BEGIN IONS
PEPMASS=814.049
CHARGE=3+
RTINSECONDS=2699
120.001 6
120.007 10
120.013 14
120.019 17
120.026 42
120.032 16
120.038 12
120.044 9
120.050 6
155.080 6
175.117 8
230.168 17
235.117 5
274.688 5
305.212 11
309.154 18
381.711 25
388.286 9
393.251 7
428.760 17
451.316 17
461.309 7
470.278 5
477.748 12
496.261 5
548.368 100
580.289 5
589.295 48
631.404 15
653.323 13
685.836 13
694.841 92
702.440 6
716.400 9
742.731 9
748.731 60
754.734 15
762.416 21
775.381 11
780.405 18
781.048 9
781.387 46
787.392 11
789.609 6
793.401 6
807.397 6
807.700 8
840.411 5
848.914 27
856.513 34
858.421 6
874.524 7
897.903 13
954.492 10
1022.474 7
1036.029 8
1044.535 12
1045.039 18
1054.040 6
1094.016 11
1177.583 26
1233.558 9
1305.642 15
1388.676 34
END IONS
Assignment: [TMTpro]-RWDQTADQT[Phospho]PGAT[Phospho]PK[TMTpro], probability 0.99
Mods: a TMTpro tag on the N-terminus, phosphorylation on T9, phosphorylation on T13 and a TMTpro tag on K15 | Calculated mass: 2439.1482 Da | Bond coverage: 8 of 14 | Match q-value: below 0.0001 | Observed mass: 2439.125 Da | Residues whose order the peaks leave open: W2-D3, Q4-T5, A6-D7, P10-T13
Assigned peaks:
internal PG 155.08
y2^2 274.69
cleaved tag 305.21
b3^2 381.71
y6-H3PO4^2 428.76
y1 451.32
b1 461.31
y6^2 477.75
b5^2 496.26
y2 548.37
b7-H2O^2 580.29
b7^2 589.30
y3-H3PO4 631.40
b8^2 653.32
b9-H3PO4^2 694.84
y4-H3PO4 702.44
b3 762.42
p-H3PO4^3 781.39
b12-H3PO4^2 807.40
y5-NH3 840.41
y6-H3PO4 856.51
b13-H3PO4^2 897.90
y6 954.49
b7 1177.58
b8 1305.64
b9-H3PO4 1388.68

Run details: Species in the dataset: Homo sapiens and Bos taurus. Recorded for this sample: strain: Expi293; material: cell line tryptic peptides; treatment: pooled quench conditions; extract: phosphopeptide enriched (Zr IMAC); pooled channels: Tris, hydroxylamine, methylamine quench. The proteins underwent trypsin digestion. Measured on Orbitrap Ascend (HCD).